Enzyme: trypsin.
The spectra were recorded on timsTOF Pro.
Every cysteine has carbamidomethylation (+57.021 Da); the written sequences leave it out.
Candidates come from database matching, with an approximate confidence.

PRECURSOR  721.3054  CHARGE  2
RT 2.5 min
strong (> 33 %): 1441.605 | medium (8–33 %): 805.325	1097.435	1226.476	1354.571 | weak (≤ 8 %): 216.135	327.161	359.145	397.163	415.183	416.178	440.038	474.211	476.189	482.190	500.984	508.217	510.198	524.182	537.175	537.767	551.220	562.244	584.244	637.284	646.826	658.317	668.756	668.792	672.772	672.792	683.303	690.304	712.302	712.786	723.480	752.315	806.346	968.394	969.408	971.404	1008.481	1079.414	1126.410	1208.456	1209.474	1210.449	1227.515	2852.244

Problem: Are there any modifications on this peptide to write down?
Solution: No, none to report.

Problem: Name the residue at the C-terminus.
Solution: Residue: arginine (R).

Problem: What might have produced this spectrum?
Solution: SKEEYDQEEER
P(correct): 0.99

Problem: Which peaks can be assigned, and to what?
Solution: 216.135 b2, 327.161 b3-18, 416.178 y3-17, 474.211 b4, 476.189 y7-17^2, 562.244 y4, 637.284 b5, 668.792 y10-18^2, 690.304 y5, 712.302 precursor-18^2, 712.786 precursor-17^2, 752.315 b6, 805.325 y6, 968.394 y7, 1079.414 y8-18, 1097.435 y8, 1208.456 y9-18, 1226.476 y9, 1354.571 y10, 1441.605 precursor

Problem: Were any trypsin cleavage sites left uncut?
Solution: 1; cleavage was missed after K2.

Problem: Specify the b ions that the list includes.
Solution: b2, b4, b5 and b6.

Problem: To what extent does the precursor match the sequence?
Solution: theoretical_mz=721.3075; error=-2.9 ppm.

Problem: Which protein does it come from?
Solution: Cilia- and flagella-associated protein 36 (Cfap36, Q8C6E0), residues 164 to 174.